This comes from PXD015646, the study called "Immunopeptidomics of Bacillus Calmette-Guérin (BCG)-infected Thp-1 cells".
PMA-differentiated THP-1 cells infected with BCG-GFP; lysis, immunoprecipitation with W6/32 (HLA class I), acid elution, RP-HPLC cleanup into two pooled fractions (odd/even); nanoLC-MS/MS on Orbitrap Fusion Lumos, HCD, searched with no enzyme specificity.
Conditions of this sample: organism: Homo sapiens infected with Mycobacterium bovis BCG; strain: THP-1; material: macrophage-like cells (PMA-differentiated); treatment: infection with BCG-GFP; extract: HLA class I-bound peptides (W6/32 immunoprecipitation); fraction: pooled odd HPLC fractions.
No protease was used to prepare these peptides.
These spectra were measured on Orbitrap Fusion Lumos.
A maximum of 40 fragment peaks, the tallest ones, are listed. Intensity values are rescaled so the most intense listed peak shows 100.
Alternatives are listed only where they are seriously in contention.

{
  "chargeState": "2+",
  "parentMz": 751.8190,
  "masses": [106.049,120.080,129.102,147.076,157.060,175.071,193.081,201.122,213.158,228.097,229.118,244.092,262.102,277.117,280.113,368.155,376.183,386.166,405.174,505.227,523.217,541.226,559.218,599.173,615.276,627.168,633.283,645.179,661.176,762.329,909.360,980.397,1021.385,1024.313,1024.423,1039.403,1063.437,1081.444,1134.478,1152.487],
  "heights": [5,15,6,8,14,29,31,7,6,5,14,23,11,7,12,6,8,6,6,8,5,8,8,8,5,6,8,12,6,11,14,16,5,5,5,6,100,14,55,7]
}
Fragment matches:
* 106.049 = y1 +S
* 193.081 = y2 +S
* 280.113 = y3 +S
* 229.118 = b2 +LD
* 376.183 = b3 +F
* 505.227 = b4 +E
* 633.283 = b5 +Q
* 762.329 = b6 +E
* 909.360 = b7 +M(ox)
* 980.397 = b8 +A
* 1081.444 = b9 +T
* 1152.487 = b10 +A
* 175.071 = y2-H2O
* 262.102 = y3-H2O
* 615.276 = b5-H2O
* 1063.437 = b9-H2O
* 1134.478 = b10-H2O
* 201.122 = a2
* 277.117 = internal FE
* 405.174 = internal FEQ
* 120.080 = imm F
Putative IDs:
- LDFEQEM(ox)ATAASSS, probability 0.99
Calculated monoisotopic mass: 1501.6243 Da
Share of listed intensity explained: 72%
Bond coverage: 12 of 13
Precursor neutral mass: 1501.623 Da
Order taken from the database: L1-D2